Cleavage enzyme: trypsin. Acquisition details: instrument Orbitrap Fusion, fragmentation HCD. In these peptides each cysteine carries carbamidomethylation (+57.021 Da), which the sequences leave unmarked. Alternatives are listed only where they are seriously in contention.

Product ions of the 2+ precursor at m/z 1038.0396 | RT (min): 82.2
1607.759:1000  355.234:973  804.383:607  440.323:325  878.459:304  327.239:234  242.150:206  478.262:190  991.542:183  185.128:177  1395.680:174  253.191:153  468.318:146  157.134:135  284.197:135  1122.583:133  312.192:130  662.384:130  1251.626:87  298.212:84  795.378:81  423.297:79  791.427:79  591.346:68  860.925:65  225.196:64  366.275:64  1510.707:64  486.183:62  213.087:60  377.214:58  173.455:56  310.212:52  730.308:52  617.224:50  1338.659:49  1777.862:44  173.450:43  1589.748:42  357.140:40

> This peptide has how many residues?
Its length is 20 residues.

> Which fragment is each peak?
377.214 -> y3 +TTR | 478.262 -> y4 +T | 591.346 -> y5 +I | 662.384 -> y6 +A | 791.427 -> y7 +E | 878.459 -> y8 +S | 991.542 -> y9 +L | 1122.583 -> y10 +M | 1251.626 -> y11 +E | 1338.659 -> y12 +S | 1395.680 -> y13 +G | 1510.707 -> y14 +D | 1607.759 -> y15 +P | 804.383 -> y15++ | 860.925 -> y16++ +L | 1777.862 -> y17 +G | 185.128 -> b2 +AI | 298.212 -> b3 +L | 355.234 -> b4 +G | 468.318 -> b5 +L | 1589.748 -> y15-H2O | 795.378 -> y15-H2O++ | 157.134 -> a2 | 327.239 -> a4 | 440.323 -> a5 | 213.087 -> PD internal | 284.197 -> ILG internal | 357.140 -> PDGS internal | 486.183 -> PDGSE internal | 617.224 -> PDGSEM internal

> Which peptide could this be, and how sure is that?
AILGLPDGSEMLSEAITTTR
Reliability: secure, 99%

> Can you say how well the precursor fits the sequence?
Calculation gives m/z 1038.0381, hence an error of +1.5 ppm.

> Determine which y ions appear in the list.
y3, y4, y5, y6, y7, y8, y9, y10, y11, y12, y13, y14, y15, y16 and y17.

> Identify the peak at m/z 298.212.
The ion observed at m/z 298.212 is b3. It represents the first 3 residues (AIL), charge 1+.